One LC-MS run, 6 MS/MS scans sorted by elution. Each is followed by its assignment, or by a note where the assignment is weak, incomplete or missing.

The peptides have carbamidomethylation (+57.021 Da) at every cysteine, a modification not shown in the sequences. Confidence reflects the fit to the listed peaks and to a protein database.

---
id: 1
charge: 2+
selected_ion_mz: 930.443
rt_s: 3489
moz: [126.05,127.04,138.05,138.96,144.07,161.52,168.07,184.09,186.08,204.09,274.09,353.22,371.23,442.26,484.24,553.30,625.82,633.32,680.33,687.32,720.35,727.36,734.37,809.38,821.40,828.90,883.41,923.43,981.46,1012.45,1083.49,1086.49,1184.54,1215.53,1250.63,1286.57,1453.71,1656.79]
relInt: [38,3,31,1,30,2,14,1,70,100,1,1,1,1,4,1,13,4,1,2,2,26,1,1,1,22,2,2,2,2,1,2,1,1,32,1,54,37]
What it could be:
1) LGVTAEYSPASR, carrying O-linked sugar of composition HexNAc3 (+609.238 Da) at an undetermined site [90%]
What each peak is:
680.33: y6
809.38: y7
981.46: y9
371.23: b4
442.26: b5
734.37: b7
821.40: b8
353.22: b4-18
553.30: b6-18
138.05: ox HexNAc fragment
144.07: ox HexNAc fragment
168.07: ox HexNAc-2H2O
186.08: ox HexNAc-H2O
204.09: ox HexNAc
625.82: Y0^2
727.36: Y1^2
1250.63: Y0
1453.71: Y1

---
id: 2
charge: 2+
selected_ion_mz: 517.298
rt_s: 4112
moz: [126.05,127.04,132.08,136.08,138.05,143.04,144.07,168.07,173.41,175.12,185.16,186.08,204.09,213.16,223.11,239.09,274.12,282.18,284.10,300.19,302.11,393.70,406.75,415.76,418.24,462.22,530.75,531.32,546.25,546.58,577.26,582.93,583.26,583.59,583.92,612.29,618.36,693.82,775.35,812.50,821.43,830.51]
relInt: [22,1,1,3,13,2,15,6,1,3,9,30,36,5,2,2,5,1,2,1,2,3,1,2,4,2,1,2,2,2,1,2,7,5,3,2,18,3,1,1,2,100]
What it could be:
1) LVSISVGR plus O-linked sugar of composition HexNAc1 (+203.079 Da), site not determined [90%]
What each peak is:
175.12: y1
418.24: y4
531.32: y5
618.36: y6
213.16: b2
300.19: b3
282.18: b3-18
185.16: a2
138.05: ox HexNAc fragment
144.07: ox HexNAc fragment
168.07: ox HexNAc-2H2O
186.08: ox HexNAc-H2O
204.09: ox HexNAc
415.76: Y0^2
830.51: Y0

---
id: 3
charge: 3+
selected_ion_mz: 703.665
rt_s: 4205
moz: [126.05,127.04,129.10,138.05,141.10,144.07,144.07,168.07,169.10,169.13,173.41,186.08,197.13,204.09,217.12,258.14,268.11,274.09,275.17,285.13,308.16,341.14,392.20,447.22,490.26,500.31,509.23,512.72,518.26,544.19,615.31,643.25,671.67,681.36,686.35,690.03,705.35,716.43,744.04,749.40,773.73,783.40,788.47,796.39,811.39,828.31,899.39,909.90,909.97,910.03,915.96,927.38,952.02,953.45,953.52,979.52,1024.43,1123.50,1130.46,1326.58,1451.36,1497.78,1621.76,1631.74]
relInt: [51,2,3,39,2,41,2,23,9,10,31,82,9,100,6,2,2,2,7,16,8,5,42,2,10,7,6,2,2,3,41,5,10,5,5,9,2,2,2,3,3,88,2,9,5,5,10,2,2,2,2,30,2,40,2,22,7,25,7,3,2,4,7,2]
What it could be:
1) FHPDT[Glycan:O-HexNAc1]DDVPVPAPAGDQK [90%]
Theoretical neutral mass: 2107.9698 Da
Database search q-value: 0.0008
What each peak is:
275.17: y2
447.22: y4
518.26: y5
615.31: y6
308.16: y6^2
686.35: y7
783.40: y8
392.20: y8^2
979.52: y10
490.26: y10^2
705.35: y14^2
1621.76: y16
811.39: y16^2
285.13: b2
828.31: b7
927.38: b8
1024.43: b9
512.72: b9^2
1123.50: b10
1631.74: b16
129.10: y1-18
258.14: y2-17
899.39: a8
138.05: ox HexNAc fragment
144.07: ox HexNAc fragment
168.07: ox HexNAc-2H2O
186.08: ox HexNAc-H2O
204.09: ox HexNAc
953.45: Y0^2
141.10: internal PA-28
169.10: internal PA
169.13: internal VP-28
197.13: internal VP
341.14: internal PAGD
509.23: internal PAPAGD
544.19: internal PDTDD
643.25: internal PDTDDV

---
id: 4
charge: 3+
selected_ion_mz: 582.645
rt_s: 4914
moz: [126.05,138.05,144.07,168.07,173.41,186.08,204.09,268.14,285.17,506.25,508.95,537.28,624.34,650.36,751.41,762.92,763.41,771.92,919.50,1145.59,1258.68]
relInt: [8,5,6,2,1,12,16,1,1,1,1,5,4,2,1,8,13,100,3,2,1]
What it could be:
1) QRLPEPATLGFSAR with O-linked sugar of composition HexNAc1 (+203.079 Da) (unlocalised) [90%]
What each peak is:
537.28: y5
650.36: y6
751.41: y7
919.50: y9
1145.59: y11
1258.68: y12
285.17: b2
624.34: b5
268.14: b2-17
138.05: ox HexNAc fragment
144.07: ox HexNAc fragment
168.07: ox HexNAc-2H2O
186.08: ox HexNAc-H2O
204.09: ox HexNAc
771.92: Y0^2

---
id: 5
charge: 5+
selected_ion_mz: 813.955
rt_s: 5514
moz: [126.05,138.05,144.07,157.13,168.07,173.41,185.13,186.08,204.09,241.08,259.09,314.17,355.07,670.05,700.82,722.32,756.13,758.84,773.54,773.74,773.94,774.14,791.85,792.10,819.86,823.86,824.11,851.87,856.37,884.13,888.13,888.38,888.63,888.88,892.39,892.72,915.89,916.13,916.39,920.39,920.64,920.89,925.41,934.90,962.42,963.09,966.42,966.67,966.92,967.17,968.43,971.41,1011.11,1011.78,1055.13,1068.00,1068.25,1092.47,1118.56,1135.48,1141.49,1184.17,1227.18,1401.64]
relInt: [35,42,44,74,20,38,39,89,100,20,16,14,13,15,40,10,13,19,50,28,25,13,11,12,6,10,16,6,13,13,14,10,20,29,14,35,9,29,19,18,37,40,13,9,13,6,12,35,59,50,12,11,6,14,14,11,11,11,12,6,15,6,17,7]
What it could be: unknown

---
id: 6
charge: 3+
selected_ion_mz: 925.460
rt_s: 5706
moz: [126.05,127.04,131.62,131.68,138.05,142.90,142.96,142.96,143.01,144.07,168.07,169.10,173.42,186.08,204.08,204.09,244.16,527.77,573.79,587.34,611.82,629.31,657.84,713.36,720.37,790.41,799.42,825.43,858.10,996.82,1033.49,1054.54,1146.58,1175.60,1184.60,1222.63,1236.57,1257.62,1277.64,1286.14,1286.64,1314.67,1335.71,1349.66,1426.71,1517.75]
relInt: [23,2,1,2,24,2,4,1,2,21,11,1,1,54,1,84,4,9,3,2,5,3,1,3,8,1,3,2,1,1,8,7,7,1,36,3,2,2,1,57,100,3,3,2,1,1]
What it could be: not identified

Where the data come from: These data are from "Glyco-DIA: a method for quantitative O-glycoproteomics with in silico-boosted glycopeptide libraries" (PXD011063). Taxonomy: Homo sapiens. The sample: material: cells; extract: tryptic digest, VVA lectin enrichment (Tn glycopeptides). Digestion was done with trypsin. The instrument was Orbitrap Fusion, and the fragmentation method was HCD.